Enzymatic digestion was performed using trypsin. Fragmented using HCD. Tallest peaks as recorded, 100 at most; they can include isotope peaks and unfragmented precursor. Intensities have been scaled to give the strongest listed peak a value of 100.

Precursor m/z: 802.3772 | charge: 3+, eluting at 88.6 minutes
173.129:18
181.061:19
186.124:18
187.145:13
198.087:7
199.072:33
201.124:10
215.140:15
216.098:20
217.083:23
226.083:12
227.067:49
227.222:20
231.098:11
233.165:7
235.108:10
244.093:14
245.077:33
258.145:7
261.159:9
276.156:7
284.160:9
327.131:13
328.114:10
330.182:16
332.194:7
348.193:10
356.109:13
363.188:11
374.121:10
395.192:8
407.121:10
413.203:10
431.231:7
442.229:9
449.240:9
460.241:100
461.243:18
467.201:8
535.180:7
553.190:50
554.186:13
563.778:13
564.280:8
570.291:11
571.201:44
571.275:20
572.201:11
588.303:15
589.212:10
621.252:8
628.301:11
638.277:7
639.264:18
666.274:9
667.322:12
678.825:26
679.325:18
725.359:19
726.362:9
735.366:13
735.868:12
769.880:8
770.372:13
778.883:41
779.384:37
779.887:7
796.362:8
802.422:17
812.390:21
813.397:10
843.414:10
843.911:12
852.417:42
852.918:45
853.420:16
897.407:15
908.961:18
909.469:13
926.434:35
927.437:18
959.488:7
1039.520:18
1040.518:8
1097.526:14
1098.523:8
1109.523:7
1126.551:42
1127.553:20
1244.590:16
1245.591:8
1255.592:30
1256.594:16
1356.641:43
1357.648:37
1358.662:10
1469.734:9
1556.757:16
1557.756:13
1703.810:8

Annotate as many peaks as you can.
ion	m/z
y2+	276.16
y3+	363.19
y4+	460.24
y5+	588.30
y6+	725.36
y7+	812.39
y8+	926.43
y9+	1039.52
y10+	1126.55
y10++	563.78
y11+	1255.59
y11++	628.30
y12+	1356.64
y12++	678.83
y13+	1469.73
y13++	735.37
y14+	1556.76
y14++	778.88
y15++	852.42
y16++	908.96
y17++	959.49
b2+	245.08
b3+	374.12
b5+	589.21
y2-H2O+	258.15
y4-H2O+	442.23
y5-H2O+	570.29
y5-NH3+	571.28
y10-NH3+	1109.52
y14-H2O++	769.88
y14-NH3++	770.37
y15-H2O++	843.41
y15-NH3++	843.91
b2-H2O+	227.07
b3-H2O+	356.11
b5-H2O+	571.20
a2+	217.08
internal SL-CO	173.13
internal TL-CO	187.15
internal NT-H2O	198.09
internal SL	201.12
internal TL	215.14
internal NT	216.10
internal EN-H2O	226.08
internal TE	231.10
internal LF-CO	233.17
internal FS	235.11
internal EN	244.09
internal LF	261.16
internal LFS-H2O	330.18
internal LFS	348.19
internal TLFS	449.24
internal NSHQ	467.20
y4+ 13C	461.24
y10++ 13C	564.28
b5-H2O+ 13C	572.20
y12++ 13C	679.33
y6+ 13C	726.36
y13++ 13C	735.87
y14++ 13C	779.38
y14++ 13C2	779.89
y7+ 13C	813.40
y15++ 13C	852.92
y15++ 13C2	853.42
y16++ 13C	909.47
y8+ 13C	927.44
y9+ 13C	1040.52
y10+ 13C	1127.55
y11+ 13C	1256.59
y12+ 13C	1357.65
y12+ 13C2	1358.66
y14+ 13C	1557.76

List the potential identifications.
1) EDENTLFSLTESLNSHQPSEK - 0.99

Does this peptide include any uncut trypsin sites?
None present.

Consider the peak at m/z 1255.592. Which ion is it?
m/z 1255.592 = y11+; the last 11 residues (ESLNSHQPSEK), charge 1+.

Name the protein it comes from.
Tudor domain-containing 6-like isoform X1 (tdrd6b, A0AC58HQ71), residues 1270 to 1290.

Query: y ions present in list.
y2, y3, y4, y5, y6, y7, y8, y9, y10, y11, y12, y13, y14, y15, y16 and y17.